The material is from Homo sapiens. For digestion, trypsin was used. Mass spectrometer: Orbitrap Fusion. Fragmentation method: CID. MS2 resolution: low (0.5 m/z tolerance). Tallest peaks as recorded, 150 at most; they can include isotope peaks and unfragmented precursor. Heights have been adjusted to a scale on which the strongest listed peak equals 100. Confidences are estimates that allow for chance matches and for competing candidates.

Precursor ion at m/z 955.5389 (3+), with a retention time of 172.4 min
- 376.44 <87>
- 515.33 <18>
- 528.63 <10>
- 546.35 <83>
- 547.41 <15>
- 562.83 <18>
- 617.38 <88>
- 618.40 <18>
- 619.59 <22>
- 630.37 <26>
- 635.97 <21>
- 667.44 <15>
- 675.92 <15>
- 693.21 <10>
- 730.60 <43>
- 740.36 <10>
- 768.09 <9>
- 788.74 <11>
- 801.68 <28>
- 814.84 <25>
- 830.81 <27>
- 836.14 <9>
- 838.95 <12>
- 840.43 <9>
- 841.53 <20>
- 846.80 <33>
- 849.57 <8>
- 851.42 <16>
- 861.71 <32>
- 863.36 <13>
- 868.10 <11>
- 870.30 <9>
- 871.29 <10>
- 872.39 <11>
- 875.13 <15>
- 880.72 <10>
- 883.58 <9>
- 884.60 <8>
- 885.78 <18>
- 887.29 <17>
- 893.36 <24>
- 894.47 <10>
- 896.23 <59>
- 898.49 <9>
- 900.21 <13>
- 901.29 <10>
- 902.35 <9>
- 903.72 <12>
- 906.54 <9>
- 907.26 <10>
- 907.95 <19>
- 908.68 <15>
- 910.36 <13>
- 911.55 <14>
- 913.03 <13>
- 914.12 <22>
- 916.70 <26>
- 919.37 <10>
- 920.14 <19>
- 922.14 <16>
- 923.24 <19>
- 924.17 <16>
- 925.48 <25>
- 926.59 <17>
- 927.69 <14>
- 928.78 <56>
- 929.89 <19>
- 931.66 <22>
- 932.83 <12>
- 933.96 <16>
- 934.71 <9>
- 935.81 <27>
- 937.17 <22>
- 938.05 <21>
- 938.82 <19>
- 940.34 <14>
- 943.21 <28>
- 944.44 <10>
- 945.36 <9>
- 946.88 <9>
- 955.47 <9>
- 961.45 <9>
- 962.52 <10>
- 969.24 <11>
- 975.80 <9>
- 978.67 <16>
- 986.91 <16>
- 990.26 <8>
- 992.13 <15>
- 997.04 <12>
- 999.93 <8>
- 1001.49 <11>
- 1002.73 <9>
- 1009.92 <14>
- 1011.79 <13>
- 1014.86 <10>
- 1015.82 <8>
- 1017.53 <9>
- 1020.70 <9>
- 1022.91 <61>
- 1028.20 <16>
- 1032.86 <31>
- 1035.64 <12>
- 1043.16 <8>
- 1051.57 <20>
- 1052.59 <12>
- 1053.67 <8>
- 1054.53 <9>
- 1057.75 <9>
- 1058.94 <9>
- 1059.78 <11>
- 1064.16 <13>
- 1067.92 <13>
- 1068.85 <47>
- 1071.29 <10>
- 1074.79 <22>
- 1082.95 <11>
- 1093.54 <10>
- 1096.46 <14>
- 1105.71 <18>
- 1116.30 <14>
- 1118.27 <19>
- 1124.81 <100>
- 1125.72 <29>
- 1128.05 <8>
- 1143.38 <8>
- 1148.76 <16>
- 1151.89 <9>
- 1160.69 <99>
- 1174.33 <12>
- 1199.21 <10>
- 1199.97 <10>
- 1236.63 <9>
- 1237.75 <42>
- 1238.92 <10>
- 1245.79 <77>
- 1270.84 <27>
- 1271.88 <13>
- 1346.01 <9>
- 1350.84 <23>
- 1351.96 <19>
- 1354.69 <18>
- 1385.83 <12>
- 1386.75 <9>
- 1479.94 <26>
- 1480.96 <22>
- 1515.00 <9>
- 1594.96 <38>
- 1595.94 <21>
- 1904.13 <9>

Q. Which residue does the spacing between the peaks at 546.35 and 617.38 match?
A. It works out to 71.03, which fits alanine (A) (residue mass 71.04).

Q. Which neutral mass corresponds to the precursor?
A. 2863.595 Da, i.e. (m/z − 1.00728) × 3.

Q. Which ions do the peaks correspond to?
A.
| m/z | ion |
|---|---|
| 376.44 | y1 +K(+229.16) |
| 546.35 | y2 +K(+42.01) |
| 617.38 | y3 +A |
| 730.60 | y4 +L |
| 801.68 | y5 +A |
| 1074.79 | y7 +LC(+57.02) |
| 1270.84 | y9 +PV |
| 1385.83 | y10 +D |
| 1515.00 | y11 +E |
| 814.84 | y12^2 +L |
| 871.29 | y13^2 +L |
| 969.24 | y15^2 +PV |
| 1118.27 | y18^2 +PNS |
| 515.33 | b2 +(+229.16)-WV |
| 630.37 | b3 +D |
| 841.53 | b5 +PN |
| 928.78 | b6 +S |
| 1237.75 | b9 +PVL |
| 1350.84 | b10 +L |
| 1479.94 | b11 +E |
| 1594.96 | b12 +D |
| 846.80 | b13^2 +P |
| 896.23 | b14^2 +V |
| 1904.13 | b15 +L |
| 1032.86 | b16^2 +C(+57.02) |
| 1124.81 | b18^2 or b8 |
| 547.41 | y2 M+1 |
| 618.40 | y3 M+1 |
| 929.89 | b6 M+1 |
| 1238.92 | b9 M+1 |
| 1271.88 | y9 M+1 |
| 1351.96 | b10 M+1 |
| 1386.75 | y10 M+1 |
| 1480.96 | b11 M+1 |
| 1595.94 | b12 M+1 |

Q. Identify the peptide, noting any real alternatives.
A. (+229.16)-WVDPNSPVLLEDPVLC(+57.02)ALAK(+42.01)K(+229.16)
Chance of being right: 99%